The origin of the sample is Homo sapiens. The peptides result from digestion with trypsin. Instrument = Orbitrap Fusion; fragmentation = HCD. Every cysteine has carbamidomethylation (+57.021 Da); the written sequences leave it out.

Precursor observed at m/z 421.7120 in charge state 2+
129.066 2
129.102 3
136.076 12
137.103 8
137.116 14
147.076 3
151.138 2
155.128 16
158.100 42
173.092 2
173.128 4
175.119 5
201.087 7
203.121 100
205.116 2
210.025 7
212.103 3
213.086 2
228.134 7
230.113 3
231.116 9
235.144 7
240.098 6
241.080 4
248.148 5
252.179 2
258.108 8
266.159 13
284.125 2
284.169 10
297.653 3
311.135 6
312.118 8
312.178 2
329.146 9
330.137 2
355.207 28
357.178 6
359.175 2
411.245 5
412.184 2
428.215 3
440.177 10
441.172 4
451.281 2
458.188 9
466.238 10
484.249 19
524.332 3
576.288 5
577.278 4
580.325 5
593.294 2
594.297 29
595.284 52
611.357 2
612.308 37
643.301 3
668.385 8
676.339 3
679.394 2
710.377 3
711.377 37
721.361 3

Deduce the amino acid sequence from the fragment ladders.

For the precursor at m/z 421.7120 in charge state 2+, the neutral mass is 841.409 Da.

Series: y; read from: C-terminus; start: water plus a proton (19.018):
y1 155.128: +136.110 = K(+8.01)
y2 284.169: +129.041 = E
y3 355.207: +71.038 = A
y4 484.249: +129.042 = E
y5 612.308: +128.059 = Q
y6 711.377: +99.069 = V
How far from the last y ion to MH+? 131.04 = M

b series, read from the N-terminus, starting from a proton (1.007):
b2 231.116: +230.109 = a gap that may be E + T, or M + V (this step gives no order)
b3 359.175: +128.059 = Q

For the matched peptide, MVQEAEK[Label:13C(6)15N(2)], the calculated mass is 841.410 Da.

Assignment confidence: 99%
Ions assigned:
- 155.128: y1
- 284.169: y2
- 355.207: y3
- 484.249: y4
- 612.308: y5
- 711.377: y6
- 231.116: b2
- 359.175: b3
- 137.116: y1-H2O
- 266.159: y2-H2O
- 466.238: y4-H2O
- 594.297: y5-H2O
- 595.284: y5-NH3
- 297.653: y5-H2O++
- 203.121: a2
- 173.092: internal EA-CO
- 201.087: internal EA
- 228.134: internal VQ
- 230.113: internal QE-CO
- 240.098: internal QE-H2O
- 258.108: internal QE
- 311.135: internal QEA-H2O
- 329.146: internal QEA
- 357.178: internal VQE
- 428.215: internal VQEA
- 458.188: internal QEAE